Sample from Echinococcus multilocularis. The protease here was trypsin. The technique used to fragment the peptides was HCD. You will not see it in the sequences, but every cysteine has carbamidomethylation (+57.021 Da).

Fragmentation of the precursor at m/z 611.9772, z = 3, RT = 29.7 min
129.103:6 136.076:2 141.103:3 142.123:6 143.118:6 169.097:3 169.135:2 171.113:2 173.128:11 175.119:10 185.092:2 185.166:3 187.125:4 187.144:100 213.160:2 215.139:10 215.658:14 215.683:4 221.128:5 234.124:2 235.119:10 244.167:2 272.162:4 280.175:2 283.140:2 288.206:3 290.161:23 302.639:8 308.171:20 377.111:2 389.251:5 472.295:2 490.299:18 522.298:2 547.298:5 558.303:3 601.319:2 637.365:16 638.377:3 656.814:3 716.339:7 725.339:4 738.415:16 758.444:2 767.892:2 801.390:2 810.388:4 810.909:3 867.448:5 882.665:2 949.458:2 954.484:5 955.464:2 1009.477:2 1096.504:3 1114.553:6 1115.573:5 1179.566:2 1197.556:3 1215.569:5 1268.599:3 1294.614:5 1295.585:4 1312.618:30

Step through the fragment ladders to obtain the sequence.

A precursor at m/z 611.9772 with charge 3+ means a neutral mass of 1832.910 Da.

y series read C-terminus first; origin at water plus a proton (19.018):
y1 175.119: +156.101 = R
y2 288.206: +113.087 = L/I
y3 389.251: +101.045 = T
y4 490.299: +101.048 = T
y5 637.365: +147.066 = F
y6 738.415: +101.050 = T
y7 867.448: +129.033 = E
y8 954.484: +87.036 = S
y10 1215.569: +261.085 = possibly C(+57.02) + T, or M(+15.99) + N
y11 1312.618: +97.049 = P
Remainder from the last y ion to MH+: 521.30 = residues not identified by this step

Stepping through the b ions from the N-terminus, beginning from a proton (1.007):
b2 215.139: +214.132 = possibly L/I + T
b3 272.162: +57.023 = G
b5 522.298: +250.136 = possibly H + L/I
b ion 1096.504: +574.206 = residues not identified by this step
b ion 1197.556: +101.052 = T

Combined: [214.132 Da]G[250.136 Da]P[261.085 Da]SETFTTLR. These steps give only the mass of each gap. Mass does not tell L from I, so L stands for either.

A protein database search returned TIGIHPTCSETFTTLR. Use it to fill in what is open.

214.132 = TI (calculated 214.132)
250.136 = IH (calculated 250.143)
261.085 = TC[Carbamidomethyl] (calculated 261.078)
The whole peptide comes to 1832.909 Da, against 1832.910 measured.

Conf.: confident
Explained peaks: y1 = 175.119; y2 = 288.206; y3 = 389.251; y4 = 490.299; y5 = 637.365; y6 = 738.415; y7 = 867.448; y8 = 954.484; y10 = 1215.569; y11 = 1312.618; y11(2+) = 656.814; y12(2+) = 725.339; y14(2+) = 810.388; b2 = 215.139; b3 = 272.162; b5 = 522.298; b10 = 1096.504; b11 = 1197.556; y4-H2O = 472.295; y11-H2O = 1294.614; y11-NH3 = 1295.585; y12-H2O(2+) = 716.339; y14-H2O(2+) = 801.390; b9-H2O = 949.458; a2 = 187.144; a3 = 244.167; internal IG-CO = 143.118; internal IG = 171.113; internal HP = 235.119; internal GIH = 308.171; internal CSE = 377.111